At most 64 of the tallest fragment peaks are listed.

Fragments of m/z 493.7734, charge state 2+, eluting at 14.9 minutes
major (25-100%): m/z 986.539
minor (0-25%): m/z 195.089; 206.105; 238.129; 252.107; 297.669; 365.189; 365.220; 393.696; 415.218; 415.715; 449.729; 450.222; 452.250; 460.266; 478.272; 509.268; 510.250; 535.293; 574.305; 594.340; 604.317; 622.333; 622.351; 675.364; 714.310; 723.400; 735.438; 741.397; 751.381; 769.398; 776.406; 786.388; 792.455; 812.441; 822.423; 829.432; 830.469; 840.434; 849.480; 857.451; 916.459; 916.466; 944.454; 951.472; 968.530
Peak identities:
365.220: y3+ +FAK
452.250: y4+ +S
509.268: y5+ +G
622.351: y6+ +L
735.438: y7+ +L
792.455: y8+ +G
849.480: y9+ +G
195.089: b2+ +HG
252.107: b3+ +G
365.189: b4+ +L
478.272: b5+ +L
535.293: b6+ +G
622.333: b7+ +S
769.398: b8+ +F
840.434: b9+ +A
460.266: b5-H2O+
604.317: b7-H2O+
751.381: b8-H2O+
822.423: b9-H2O+
741.397: a8+
812.441: a9+
986.539: prec+
Hits:
#1 HGGLLGSFAK (99%)
Chemical formula: C45H71N13O12 | Calculated monoisotopic mass: 985.5345 Da | Matched intensity: 81% | Source protein: Uncharacterized protein (Amuc_0435, B2UNG1) | Position in protein: 143-152

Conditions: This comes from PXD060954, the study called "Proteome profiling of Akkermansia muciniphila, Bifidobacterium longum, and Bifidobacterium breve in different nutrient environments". The sample was prepared from Akkermansia muciniphila ATCC BAA-835. The sample: strain: ATCC BAA-835; treatment: monoculture; medium: BHI base medium; material: cell pellet; time: 24 h. Cleavage enzyme: trypsin. These spectra were measured on timsTOF Pro.